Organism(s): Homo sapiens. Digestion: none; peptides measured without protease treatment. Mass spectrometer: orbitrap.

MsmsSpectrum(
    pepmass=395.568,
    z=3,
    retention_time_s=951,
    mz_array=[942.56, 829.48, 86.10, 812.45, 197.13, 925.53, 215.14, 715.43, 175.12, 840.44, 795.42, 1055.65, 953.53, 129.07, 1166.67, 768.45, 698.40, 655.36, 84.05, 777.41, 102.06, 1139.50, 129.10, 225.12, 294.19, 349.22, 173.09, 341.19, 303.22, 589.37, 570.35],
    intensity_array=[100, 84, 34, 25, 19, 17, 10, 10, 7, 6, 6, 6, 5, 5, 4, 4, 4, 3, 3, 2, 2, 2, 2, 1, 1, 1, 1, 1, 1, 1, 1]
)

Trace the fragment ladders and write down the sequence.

Neutral precursor mass: 1183.682 Da, from m/z 395.568 at charge 3+.

From the C-terminus, the y series, with water plus one proton (19.018) as its origin:
y1 175.12: +156.10 = R
y2 303.22: +128.10 = K
y? 715.43: +412.21 = a gap of unknown composition
y? 829.48: +114.05 = N
y? 942.56: +113.08 = L/I
y? 1055.65: +113.09 = L/I
Remaining mass between the last y ion and MH+: 129.04 = E

The steps fix ELLN<gap 412.21>KR, where a mass stands for residues that they leave open. Any L could be I.

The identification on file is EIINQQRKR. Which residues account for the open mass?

412.21: QQR, 412.218 by calculation
The peptide's calculated mass is 1183.679 Da.

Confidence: almost certain, 99%
Fragment assignments:
mz,ion
84.05,imm(E-H2O)
86.10,imm(L/I)
102.06,a1
175.12,y1
215.14,a2
225.12,b2-H2O
294.19,y4^2
303.22,y2
570.35,y4-NH3
698.40,y5-NH3
715.43,y5
812.45,y6-NH3
829.48,y6
925.53,y7-NH3
942.56,y7
1055.65,y8